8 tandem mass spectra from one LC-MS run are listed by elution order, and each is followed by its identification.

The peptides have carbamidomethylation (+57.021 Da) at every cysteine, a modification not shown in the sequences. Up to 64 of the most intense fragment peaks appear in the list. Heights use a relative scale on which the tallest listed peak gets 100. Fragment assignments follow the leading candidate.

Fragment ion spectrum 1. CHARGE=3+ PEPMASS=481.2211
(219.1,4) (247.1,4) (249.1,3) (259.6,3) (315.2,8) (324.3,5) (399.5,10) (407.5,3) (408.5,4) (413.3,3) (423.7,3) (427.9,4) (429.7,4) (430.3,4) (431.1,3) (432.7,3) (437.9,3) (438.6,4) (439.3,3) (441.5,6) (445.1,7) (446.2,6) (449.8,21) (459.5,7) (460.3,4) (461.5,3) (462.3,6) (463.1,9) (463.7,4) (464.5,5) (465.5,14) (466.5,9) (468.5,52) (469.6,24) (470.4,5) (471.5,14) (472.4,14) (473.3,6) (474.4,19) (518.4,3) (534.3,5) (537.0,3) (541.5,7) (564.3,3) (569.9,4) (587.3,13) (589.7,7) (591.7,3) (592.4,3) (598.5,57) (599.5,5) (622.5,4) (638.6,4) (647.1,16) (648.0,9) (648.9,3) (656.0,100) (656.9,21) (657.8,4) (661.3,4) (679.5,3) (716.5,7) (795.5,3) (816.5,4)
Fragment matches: 656.0 -> y10++, 598.5 -> y9++, 399.5 -> y9+++, 463.1 -> b7++, 247.1 -> b2, 219.1 -> a2, 518.4 -> y4
Putative peptide: MDNYRDENRTK
P(correct): 0.99
Not ruled out: none

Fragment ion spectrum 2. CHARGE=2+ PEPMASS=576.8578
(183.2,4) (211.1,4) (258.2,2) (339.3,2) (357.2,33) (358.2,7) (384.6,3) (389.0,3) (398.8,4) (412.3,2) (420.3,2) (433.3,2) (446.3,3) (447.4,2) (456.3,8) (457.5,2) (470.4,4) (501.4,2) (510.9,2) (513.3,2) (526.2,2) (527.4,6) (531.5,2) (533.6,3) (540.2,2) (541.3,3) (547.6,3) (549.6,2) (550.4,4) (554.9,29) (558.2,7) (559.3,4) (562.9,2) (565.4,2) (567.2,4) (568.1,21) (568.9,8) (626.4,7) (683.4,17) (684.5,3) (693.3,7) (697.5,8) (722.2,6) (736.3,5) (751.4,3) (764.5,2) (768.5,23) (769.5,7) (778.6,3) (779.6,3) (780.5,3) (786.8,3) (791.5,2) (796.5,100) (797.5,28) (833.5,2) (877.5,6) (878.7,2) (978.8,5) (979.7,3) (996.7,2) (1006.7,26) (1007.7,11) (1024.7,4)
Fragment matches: 796.5 -> b8, 357.2 -> y3, 797.5 -> b8 iso1, 1006.7 -> b10, 768.5 -> a8, 568.1 -> p-H2O++, 683.4 -> b7, 1007.7 -> b10 iso1, 697.5 -> y7, 456.3 -> b4, 358.2 -> y3 iso1, 626.4 -> b6, 527.4 -> y5, 470.4 -> y4, 684.5 -> b7 iso1, 778.6 -> b8-H2O, 996.7 -> y10, 513.3 -> b5, 339.3 -> y3-H2O, 457.5 -> b4 iso1
Putative peptide: RVAEGLGLPIK
P(correct): 0.98
Not ruled out: none

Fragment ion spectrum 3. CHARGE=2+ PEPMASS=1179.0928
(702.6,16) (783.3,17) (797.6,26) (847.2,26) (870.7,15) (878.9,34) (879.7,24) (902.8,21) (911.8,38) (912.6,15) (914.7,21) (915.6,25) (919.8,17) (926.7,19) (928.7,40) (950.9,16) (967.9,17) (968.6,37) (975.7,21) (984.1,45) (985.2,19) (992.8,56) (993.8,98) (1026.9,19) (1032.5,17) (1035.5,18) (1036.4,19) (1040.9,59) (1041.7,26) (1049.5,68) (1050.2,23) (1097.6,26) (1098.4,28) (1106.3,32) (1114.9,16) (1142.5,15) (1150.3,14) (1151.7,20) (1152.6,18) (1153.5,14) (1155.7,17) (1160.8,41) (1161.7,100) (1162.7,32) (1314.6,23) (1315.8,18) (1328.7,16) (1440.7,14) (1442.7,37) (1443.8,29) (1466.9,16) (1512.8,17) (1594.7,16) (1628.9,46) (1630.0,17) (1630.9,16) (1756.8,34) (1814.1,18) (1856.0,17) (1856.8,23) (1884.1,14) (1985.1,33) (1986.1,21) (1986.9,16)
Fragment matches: 1049.5 -> y18++ or b18++, 1628.9 -> b14, 928.7 -> b16++, 1442.7 -> b12, 878.9 -> b15++, 1756.8 -> b15, 1985.1 -> b17, 1106.3 -> b19++, 1443.8 -> b12 iso1, 915.6 -> y8, 1314.6 -> b11, 1856.8 -> b16 iso1, 1986.1 -> b17 iso1, 1315.8 -> b11 iso1, 1856.0 -> b16, 1630.0 -> b14 iso1, 1155.7 -> y10-NH3, 1328.7 -> y11, 1884.1 -> y16
Putative peptide: YPNVASSYFREQGEQVEIIK
P(correct): 0.98
Not ruled out: none

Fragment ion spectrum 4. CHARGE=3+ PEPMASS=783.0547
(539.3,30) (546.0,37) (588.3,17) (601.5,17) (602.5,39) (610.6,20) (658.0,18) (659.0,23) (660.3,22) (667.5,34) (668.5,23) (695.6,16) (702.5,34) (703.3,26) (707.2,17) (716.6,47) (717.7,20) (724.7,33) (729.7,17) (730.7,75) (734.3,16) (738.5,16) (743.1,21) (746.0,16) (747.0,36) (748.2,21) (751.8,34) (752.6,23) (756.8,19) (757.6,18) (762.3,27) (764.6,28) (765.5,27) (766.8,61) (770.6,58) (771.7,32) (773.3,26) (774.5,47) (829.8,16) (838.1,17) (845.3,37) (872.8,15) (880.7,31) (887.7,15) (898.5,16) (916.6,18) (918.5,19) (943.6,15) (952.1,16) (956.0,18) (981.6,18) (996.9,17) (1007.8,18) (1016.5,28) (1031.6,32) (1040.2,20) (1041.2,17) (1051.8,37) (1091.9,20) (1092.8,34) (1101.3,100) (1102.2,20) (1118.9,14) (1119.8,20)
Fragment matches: 1101.3 -> b21++, 716.6 -> b12++, 774.5 -> y8, 602.5 -> b10++, 1051.8 -> b20++, 845.3 -> y9, 546.0 -> b9++ or y6, 751.8 -> b13++, 1031.6 -> y11, 659.0 -> b11++, 660.3 -> y7, 916.6 -> y10, 952.1 -> b17++
Putative peptide: TM(+15.99)EERLANEILDAANNTGAAVK
P(correct): 0.99
Not ruled out: none

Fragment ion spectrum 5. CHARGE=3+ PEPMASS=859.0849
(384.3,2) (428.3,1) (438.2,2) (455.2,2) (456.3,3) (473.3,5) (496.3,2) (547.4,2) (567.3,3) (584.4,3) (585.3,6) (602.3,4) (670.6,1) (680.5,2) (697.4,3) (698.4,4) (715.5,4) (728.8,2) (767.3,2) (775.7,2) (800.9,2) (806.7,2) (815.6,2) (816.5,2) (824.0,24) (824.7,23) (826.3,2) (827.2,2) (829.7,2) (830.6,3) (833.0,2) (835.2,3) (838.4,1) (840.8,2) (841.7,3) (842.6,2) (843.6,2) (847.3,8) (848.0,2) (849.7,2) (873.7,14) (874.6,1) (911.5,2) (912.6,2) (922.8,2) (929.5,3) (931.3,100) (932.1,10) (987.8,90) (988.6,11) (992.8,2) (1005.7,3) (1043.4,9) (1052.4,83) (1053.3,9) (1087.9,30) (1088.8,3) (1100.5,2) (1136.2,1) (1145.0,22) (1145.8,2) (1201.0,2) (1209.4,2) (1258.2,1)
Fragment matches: 931.3 -> y16++, 987.8 -> y17++, 1052.4 -> y18++, 1087.9 -> y19++, 824.0 -> y14++, 1145.0 -> y20++, 873.7 -> y15++, 1043.4 -> y18-H2O++, 585.3 -> b6-NH3, 473.3 -> b5, 698.4 -> b7-NH3, 602.3 -> b6, 715.5 -> b7, 697.4 -> b7-H2O, 830.6 -> b8, 584.4 -> b6-H2O, 929.5 -> b9, 1005.7 -> y8, 456.3 -> b5-NH3, 455.2 -> b5-H2O, 1209.4 -> y21++
Putative peptide: ASENAEIDVPQAMVDTELDRMLK
P(correct): 0.99
Not ruled out: none

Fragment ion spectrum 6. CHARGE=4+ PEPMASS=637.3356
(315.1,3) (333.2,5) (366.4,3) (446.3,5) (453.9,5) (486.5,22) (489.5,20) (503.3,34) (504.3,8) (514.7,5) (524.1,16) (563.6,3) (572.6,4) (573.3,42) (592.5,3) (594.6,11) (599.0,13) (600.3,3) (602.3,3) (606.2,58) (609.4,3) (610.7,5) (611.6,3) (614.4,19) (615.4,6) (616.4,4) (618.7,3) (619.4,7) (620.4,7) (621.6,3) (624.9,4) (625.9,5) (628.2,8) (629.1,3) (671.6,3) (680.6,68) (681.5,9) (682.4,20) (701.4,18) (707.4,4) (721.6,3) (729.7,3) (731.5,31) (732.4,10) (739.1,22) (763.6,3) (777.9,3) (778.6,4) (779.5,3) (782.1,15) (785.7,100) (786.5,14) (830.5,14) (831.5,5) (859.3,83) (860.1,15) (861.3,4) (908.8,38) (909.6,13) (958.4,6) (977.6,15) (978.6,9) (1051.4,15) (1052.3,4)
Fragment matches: 785.7 -> b13++, 859.3 -> b14++, 680.6 -> b11++, 606.2 -> b15+++, 573.3 -> b14+++, 908.8 -> b15++, 503.3 -> y5, 731.5 -> y7, 739.1 -> b19+++, 486.5 -> b12+++ or y5-NH3, 489.5 -> y9++, 682.4 -> b17+++, 614.4 -> y6-H2O, 701.4 -> b18+++, 524.1 -> b13+++, 1051.4 -> b18++, 977.6 -> y9, 782.1 -> b20+++, 830.5 -> y8, 599.0 -> b10++, 594.6 -> y11++, 978.6 -> y9 iso1, 504.3 -> y5 iso1, 620.4 -> b5-NH3, 619.4 -> b5-H2O, 831.5 -> y8 iso1, 333.2 -> y3, 446.3 -> y4
Putative peptide: ETRLHPSDFIYPIFVVEGLEGK
P(correct): 0.99
Not ruled out: none

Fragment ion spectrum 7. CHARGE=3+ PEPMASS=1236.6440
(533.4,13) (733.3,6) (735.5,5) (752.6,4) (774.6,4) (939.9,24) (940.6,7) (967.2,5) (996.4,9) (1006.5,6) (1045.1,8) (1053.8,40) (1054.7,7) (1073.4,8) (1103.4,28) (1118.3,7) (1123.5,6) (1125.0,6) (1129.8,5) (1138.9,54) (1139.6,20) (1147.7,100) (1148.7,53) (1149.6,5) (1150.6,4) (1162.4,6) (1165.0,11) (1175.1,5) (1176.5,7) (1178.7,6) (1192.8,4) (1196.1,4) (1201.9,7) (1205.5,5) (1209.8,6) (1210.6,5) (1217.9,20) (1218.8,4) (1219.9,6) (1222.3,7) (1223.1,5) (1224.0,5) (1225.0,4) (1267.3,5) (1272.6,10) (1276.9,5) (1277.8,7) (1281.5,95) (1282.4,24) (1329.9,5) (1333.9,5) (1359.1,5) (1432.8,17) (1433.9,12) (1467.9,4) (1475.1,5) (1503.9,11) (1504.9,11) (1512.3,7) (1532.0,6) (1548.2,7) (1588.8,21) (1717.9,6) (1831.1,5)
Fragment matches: 1147.7 -> y11, 1281.5 -> b24++, 1138.9 -> y21++ or b22++, 1148.7 -> y11 iso1, 1053.8 -> b20++, 1103.4 -> b21++, 939.9 -> b18++, 1588.8 -> b30++, 1139.6 -> b11, 1432.8 -> y13 or b14, 533.4 -> y5, 1503.9 -> y14, 1504.9 -> y14 iso1, 1272.6 -> b24-H2O++ or b24-NH3++, 996.4 -> b19++, 1717.9 -> y16, 1532.0 -> b29++, 1831.1 -> y17, 1333.9 -> b13, 1329.9 -> b25++, 752.6 -> y14++, 774.6 -> b15++
Putative peptide: LLSGAEDALLRHGVDTNDIDVAWVPGAFEIPFAAK
P(correct): 0.90
Not ruled out: none

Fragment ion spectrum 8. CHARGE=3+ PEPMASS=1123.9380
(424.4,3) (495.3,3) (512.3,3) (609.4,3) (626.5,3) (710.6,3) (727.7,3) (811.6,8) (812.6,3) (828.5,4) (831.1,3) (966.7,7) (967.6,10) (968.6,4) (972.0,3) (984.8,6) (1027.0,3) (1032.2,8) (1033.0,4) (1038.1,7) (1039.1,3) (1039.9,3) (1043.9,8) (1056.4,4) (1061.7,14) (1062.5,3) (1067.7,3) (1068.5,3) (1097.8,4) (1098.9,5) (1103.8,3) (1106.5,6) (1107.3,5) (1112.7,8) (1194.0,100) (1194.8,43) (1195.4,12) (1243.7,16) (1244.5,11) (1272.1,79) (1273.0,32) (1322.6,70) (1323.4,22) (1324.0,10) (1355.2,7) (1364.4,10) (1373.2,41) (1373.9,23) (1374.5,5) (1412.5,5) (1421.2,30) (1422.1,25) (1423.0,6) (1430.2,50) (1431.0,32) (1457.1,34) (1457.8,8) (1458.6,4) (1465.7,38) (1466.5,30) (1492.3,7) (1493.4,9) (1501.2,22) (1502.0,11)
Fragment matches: 1194.0 -> y22++, 1272.1 -> y24++, 1322.6 -> y25++, 1430.2 -> y27++, 1373.2 -> y26++, 1465.7 -> y28++, 1501.2 -> y29++, 1243.7 -> y23++, 967.6 -> b11-NH3, 811.6 -> b9-NH3, 1355.2 -> b27++, 968.6 -> b11-NH3 iso1, 831.1 -> y15++, 495.3 -> b6-NH3, 626.5 -> b7, 512.3 -> b6, 812.6 -> b9-NH3 iso1
Putative peptide: GIAQAANTTGVPVIFGIVTTENIEQAIERAGTK
P(correct): 0.90
Not ruled out: none

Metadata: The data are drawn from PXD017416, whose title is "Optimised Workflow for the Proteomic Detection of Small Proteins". The sample is from Bacillus subtilis subsp. subtilis str. 168. Sample details: strain: 168 trp+; material: cells (intracellular proteins); extract: Lys-C digest; method: LTQ Orbitrap Elite, CID. The fragments were produced by CID. The fragment scans are low resolution (about ±0.5 m/z).